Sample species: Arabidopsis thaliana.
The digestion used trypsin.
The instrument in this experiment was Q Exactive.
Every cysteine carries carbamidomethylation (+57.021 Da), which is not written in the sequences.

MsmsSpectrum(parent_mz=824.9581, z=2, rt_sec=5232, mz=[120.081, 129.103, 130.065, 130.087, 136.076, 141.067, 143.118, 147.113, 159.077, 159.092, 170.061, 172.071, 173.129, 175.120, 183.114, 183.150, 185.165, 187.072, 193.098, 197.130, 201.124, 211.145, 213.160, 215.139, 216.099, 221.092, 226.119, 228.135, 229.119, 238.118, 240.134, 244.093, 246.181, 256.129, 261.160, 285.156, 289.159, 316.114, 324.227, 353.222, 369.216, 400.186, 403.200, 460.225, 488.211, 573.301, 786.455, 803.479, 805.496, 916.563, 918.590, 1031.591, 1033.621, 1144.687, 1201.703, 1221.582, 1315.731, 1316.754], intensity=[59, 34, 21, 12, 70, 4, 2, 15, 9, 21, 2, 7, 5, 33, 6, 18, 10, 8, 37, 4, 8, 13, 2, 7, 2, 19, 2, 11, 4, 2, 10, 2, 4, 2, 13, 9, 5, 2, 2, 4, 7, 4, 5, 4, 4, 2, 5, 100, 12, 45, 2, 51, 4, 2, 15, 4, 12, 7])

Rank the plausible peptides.
GYLNGIDIPGTLLFR (confidence 99%)

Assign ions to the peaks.
| m/z | ion |
|---|---|
| 175.120 | y1+ |
| 803.479 | y7+ |
| 916.563 | y8+ |
| 1031.591 | y9+ |
| 1201.703 | y11+ |
| 1315.731 | y12+ |
| 221.092 | b2+ |
| 786.455 | y7-NH3+ |
| 488.211 | b5-NH3+ |
| 193.098 | a2+ |
| 141.067 | internal-GT-H2O |
| 159.077 | internal-GT |
| 172.071 | internal-NG |
| 183.150 | internal-IP-CO |
| 197.130 | internal-TL-H2O |
| 201.124 | internal-ID-CO |
| 211.145 | internal-IP |
| 215.139 | internal-TL |
| 228.135 | internal-LN |
| 229.119 | internal-ID |
| 238.118 | internal-PGT-H2O |
| 256.129 | internal-PGT |
| 261.160 | internal-LF |
| 285.156 | internal-LNG |
| 369.216 | internal-IPGT |
| 400.186 | internal-NGID |
| 120.081 | imm(F) |
| 136.076 | imm(Y) |